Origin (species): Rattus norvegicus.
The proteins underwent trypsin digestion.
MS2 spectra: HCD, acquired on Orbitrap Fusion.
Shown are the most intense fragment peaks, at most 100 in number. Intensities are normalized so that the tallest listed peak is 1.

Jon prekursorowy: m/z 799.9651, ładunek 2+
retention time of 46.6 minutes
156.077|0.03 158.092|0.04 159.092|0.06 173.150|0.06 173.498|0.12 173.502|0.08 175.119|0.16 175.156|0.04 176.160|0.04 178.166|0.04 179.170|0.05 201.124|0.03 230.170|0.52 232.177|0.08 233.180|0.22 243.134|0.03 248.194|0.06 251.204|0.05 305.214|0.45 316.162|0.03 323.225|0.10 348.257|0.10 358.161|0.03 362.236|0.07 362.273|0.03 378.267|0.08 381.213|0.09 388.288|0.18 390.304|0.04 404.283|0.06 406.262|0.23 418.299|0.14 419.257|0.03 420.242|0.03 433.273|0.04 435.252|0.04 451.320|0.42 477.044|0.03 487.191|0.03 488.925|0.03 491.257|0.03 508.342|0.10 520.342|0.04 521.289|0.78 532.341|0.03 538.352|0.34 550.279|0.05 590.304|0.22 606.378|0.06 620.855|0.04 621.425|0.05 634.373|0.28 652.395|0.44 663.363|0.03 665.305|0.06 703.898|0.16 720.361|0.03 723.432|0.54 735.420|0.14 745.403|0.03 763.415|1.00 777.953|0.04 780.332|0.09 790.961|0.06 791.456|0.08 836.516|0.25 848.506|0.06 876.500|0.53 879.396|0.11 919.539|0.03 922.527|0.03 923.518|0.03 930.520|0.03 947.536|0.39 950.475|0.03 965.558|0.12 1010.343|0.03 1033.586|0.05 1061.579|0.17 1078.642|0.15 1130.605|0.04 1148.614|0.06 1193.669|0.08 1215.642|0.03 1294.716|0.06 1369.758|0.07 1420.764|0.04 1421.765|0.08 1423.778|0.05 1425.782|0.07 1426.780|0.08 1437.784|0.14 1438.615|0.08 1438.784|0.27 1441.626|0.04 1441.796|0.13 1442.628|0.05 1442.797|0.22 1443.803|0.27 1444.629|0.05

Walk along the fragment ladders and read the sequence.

At charge 2+, a precursor m/z of 799.9651 gives a neutral mass of 1597.916 Da.

The y ions, taken from the C-terminus, build up from water plus a proton (19.018):
y1 451.320: +432.302 = K(+304.21)
y2 538.352: +87.032 = S
y3 652.395: +114.043 = N
y4 723.432: +71.037 = A
y5 836.516: +113.084 = L/I
y6 965.558: +129.042 = E
y7 1078.642: +113.084 = L/I
y8 1193.669: +115.027 = D
Whole peptide (MH+) minus the last y ion: 405.25 = T with the terminal +304.21

b ions read from the N-terminal end; the starting point is a proton (1.007):
b1 406.262: +405.255 = T with the terminal +304.21
b2 521.289: +115.027 = D
b3 634.373: +113.084 = L/I
b4 763.415: +129.042 = E
b5 876.500: +113.085 = L/I
b6 947.536: +71.036 = A
b7 1061.579: +114.043 = N
b8 1148.614: +87.035 = S
What is left from the last b ion to MH+ less water: 432.30 = K(+304.21)

So the match is (+304.21)-TDLEIANSK(+304.21), and its mass works out to 1597.917 Da. Telling L from I takes more than these masses.

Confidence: 99%
Peak labels: 763.415 [b4] | 521.289 [b2] | 723.432 [y4] | 876.500 [b5] | 305.214 [tag ion] | 652.395 [y3] | 451.320 [y1] | 947.536 [b6] | 538.352 [y2] | 634.373 [b3] | 836.516 [y5] | 406.262 [b1] | 1061.579 [b7] | 1078.642 [y7] | 735.420 [a4] | 965.558 [y6] | 791.456 [precursor-NH3^2+] | 1193.669 [y8] | 378.267 [a1] | 790.961 [precursor-H2O^2+] | 848.506 [a5] | 606.378 [a3] | 1148.614 [b8] | 1033.586 [a7] | 1130.605 [b8-H2O] | 520.342 [y2-H2O] | 745.403 [b4-H2O] | 358.161 [internal-DLE] | 919.539 [a6] | 243.134 [internal-LE]